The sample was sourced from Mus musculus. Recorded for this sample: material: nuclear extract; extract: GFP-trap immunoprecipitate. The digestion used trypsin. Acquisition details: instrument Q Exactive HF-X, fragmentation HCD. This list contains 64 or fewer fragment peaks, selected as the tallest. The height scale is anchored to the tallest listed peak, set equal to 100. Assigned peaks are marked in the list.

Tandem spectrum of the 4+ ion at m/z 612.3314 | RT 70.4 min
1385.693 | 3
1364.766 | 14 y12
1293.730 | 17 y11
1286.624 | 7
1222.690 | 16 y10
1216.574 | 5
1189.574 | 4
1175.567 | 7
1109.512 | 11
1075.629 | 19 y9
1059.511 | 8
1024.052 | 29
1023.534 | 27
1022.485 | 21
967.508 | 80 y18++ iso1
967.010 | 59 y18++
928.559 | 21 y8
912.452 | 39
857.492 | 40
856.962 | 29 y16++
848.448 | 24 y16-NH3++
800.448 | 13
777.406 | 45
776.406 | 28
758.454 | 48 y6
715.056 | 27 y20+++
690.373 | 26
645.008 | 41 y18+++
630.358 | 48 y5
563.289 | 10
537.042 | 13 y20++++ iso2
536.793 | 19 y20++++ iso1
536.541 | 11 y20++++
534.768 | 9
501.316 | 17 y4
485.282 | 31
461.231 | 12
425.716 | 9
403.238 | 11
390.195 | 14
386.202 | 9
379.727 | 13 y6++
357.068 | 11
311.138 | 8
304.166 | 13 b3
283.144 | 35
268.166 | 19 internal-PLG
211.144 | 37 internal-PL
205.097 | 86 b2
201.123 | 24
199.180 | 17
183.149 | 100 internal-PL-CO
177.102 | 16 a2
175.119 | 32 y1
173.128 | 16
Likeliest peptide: FGVPLGYGGPHAAFFAVKENLVR [99%]
PTMs: none
Calculated monoisotopic mass: 2445.2957 Da
Bond coverage: 13 of 22
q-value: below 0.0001
Protein match: Glycine dehydrogenase (decarboxylating), mitochondrial (Gldc, Q91W43)
Position in protein: 325-347
Organism: Mus musculus
Stretches of unproven order: F1-G2, P4-L5, G6-Y7, G8-H11, A16-V17, N20-V22